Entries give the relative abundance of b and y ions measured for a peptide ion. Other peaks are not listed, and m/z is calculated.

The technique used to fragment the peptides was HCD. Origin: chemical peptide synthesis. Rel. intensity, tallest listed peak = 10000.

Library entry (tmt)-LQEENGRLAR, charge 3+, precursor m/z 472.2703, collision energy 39
(175.119,8901) y1
(180.124,200) y3++
(246.156,3401) y2
(258.174,300) y4++
(286.685,1600) y5++
(343.254,7202) b1
(343.706,10000) y6++
(359.240,5098) y3
(408.228,6401) y7++
(471.313,8701) b2
(472.749,2900) y8++
(528.785,3601) b7++
(536.778,3301) y9++
(572.363,2100) y5
(585.327,900) b8++
(600.355,6802) b3
(620.846,3101) b9++
(686.406,300) y6
(729.398,2400) b4
(815.448,200) y7
(843.441,300) b5
(900.462,200) b6
(944.491,200) y8

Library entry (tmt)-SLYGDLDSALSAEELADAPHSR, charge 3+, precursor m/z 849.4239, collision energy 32
(175.119,1200) y1
(262.151,700) y2
(317.202,500) b1
(430.286,800) b2
(496.263,3701) y4
(498.249,400) y9++
(562.770,400) y10++
(567.300,10000) y5
(593.350,1600) b3
(641.805,300) y12++
(650.371,600) b4
(682.327,2400) y6
(753.364,4299) y7
(765.398,4399) b5
(866.448,2700) y8
(878.482,1400) b6
(977.461,600) y19++
(993.509,2200) b7
(995.490,2600) y9
(1080.541,1801) b8
(1124.533,3000) y10
(1151.578,5098) b9
(1264.662,2200) b10
(1282.602,3401) y12
(1351.694,700) b11
(1395.686,900) y13

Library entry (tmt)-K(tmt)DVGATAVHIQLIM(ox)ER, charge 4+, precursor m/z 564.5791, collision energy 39
(175.119,900) y1
(294.218,100) b1++
(304.162,200) y2
(351.731,1600) b2++
(401.265,200) b3++
(429.776,300) b4++
(446.603,1899) b9+++
(451.197,200) y3
(465.295,800) b5++
(484.298,500) b10+++
(515.818,3301) b6++
(526.984,1500) b11+++
(528.287,300) y8++
(551.337,10000) b7++
(564.281,200) y4
(564.678,700) b12+++
(600.871,7798) b8++
(602.373,200) b13+++
(669.401,700) b9++
(677.365,600) y5
(805.424,800) y6
(918.508,400) y7
(1101.667,300) b7
(1200.735,200) b8

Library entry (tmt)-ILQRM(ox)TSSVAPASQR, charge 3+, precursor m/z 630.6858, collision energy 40
(175.119,8965) y1
(279.653,2413) y5++
(303.178,690) y2
(343.254,4827) b1
(370.753,3447) b4++
(390.210,1379) y3
(456.338,5171) b2
(461.247,1724) y4
(558.299,10000) y5
(581.826,1035) b8++
(584.397,3794) b3
(629.337,6895) y6
(631.360,2069) b9++
(666.879,1724) b10++
(728.405,3447) y7
(815.437,4138) y8
(902.469,8276) y9
(1003.517,3447) y10

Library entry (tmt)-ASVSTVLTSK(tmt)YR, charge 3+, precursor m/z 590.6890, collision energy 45
(175.119,8999) y1
(301.207,6602) b1
(338.182,1801) y2
(348.224,200) y3++
(388.239,10000) b2
(391.740,500) y4++
(442.264,400) y5++
(487.308,5098) b3
(498.806,400) y6++
(548.340,400) y7++
(574.340,5698) b4
(598.864,100) y8++
(642.380,400) y9++
(675.387,6001) b5
(691.914,100) y10++
(695.440,400) y3
(735.430,400) y11++
(774.456,1801) b6
(782.472,800) y4
(883.520,1500) y5
(887.540,600) b7
(988.588,200) b8
(996.604,1400) y6
(1075.620,100) b9
(1095.672,600) y7
(1196.720,300) y8
(1283.752,500) y9

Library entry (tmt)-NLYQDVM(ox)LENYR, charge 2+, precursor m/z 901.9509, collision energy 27
(338.182,2500) y2
(344.213,5000) b1
(452.225,2500) y3
(457.297,5000) b2
(620.361,2500) b3
(863.446,10000) b5
(940.456,5000) y7

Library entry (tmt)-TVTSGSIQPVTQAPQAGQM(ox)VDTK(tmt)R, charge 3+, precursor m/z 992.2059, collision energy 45
(175.119,1801) y1
(266.692,500) y2++
(317.216,800) y3++
(331.218,3799) b1
(430.286,3101) b2
(531.334,2800) b3
(532.377,900) y2
(618.366,1899) b4
(633.424,3301) y3
(675.387,4099) b5
(748.451,500) y4
(762.419,10000) b6
(847.520,2000) y5
(875.504,3301) b7
(986.528,200) y16++
(1003.562,3501) b8

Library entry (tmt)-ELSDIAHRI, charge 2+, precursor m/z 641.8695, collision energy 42
(288.203,800) y2
(359.213,3701) b1
(425.262,1100) y3
(472.297,1100) b2
(496.299,4500) y4
(609.383,4500) y5
(674.356,10000) b4
(787.440,2800) b5
(811.442,1500) y7
(858.477,4700) b6
(924.526,1200) y8
(995.536,800) b7

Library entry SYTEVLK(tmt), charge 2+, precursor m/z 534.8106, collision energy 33
(251.103,2500) b2
(352.150,900) b3
(376.276,7900) y1
(481.193,800) b4
(489.360,10000) y2
(588.428,4399) y3
(717.471,2100) y4
(818.518,2100) y5

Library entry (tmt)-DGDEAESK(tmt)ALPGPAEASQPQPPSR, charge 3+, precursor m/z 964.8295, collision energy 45
(175.119,2449) y1
(262.151,306) y2
(341.188,306) y6++
(345.197,3469) b1
(359.204,1122) y3
(402.219,1021) b2
(456.257,7349) y4
(517.246,9492) b3
(645.833,7246) b8++
(646.288,4592) b4
(681.368,10000) y6
(717.325,3164) b5
(737.893,2654) b10++
(786.419,204) b11++
(809.426,919) y7
(814.930,919) b12++
(846.368,4592) b6
(896.458,1531) y8
(898.975,204) b14++
(933.400,2449) b7
(967.496,3774) y9
(1096.538,1122) y10
(1167.575,714) y11
(1264.628,1531) y12
(1290.658,1224) b8
(1321.650,1735) y13
(1361.695,714) b9
(1418.702,5410) y14
(1474.779,510) b10
(1531.786,408) y15
(1602.823,408) y16